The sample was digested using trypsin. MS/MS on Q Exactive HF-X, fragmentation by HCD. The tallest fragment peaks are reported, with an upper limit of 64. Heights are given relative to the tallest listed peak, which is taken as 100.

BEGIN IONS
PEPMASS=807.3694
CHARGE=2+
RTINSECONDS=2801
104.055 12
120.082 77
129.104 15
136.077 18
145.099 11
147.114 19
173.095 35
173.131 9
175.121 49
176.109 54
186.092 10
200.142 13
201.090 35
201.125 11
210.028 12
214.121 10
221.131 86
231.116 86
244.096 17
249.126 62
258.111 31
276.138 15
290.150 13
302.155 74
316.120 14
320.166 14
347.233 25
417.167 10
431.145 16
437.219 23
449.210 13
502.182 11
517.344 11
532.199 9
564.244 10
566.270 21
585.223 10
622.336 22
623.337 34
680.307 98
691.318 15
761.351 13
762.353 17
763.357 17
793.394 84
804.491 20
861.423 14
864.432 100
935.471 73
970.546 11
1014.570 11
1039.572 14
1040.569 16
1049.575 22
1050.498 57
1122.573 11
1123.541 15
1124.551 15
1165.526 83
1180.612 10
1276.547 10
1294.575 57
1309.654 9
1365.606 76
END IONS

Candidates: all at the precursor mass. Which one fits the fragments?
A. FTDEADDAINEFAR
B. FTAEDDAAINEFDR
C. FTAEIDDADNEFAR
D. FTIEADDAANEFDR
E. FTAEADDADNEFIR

The answer is B, FTAEDDAAINEFDR.

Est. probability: 0.99
What each peak is:
175.12: y1
290.15: y2
437.22: y3
566.27: y4
680.31: y5
793.39: y6
864.43: y7
935.47: y8
1050.50: y9
1165.53: y10
1294.58: y11
1365.61: y12
249.13: b2
320.17: b3
449.21: b4
231.12: b2-H2O
302.16: b3-H2O
221.13: a2
145.10: internal TA-CO
173.10: internal TA
201.09: internal AE
244.10: internal NE
258.11: internal DAA
316.12: internal AED
417.17: internal TAED
431.15: internal AEDD
120.08: immonium F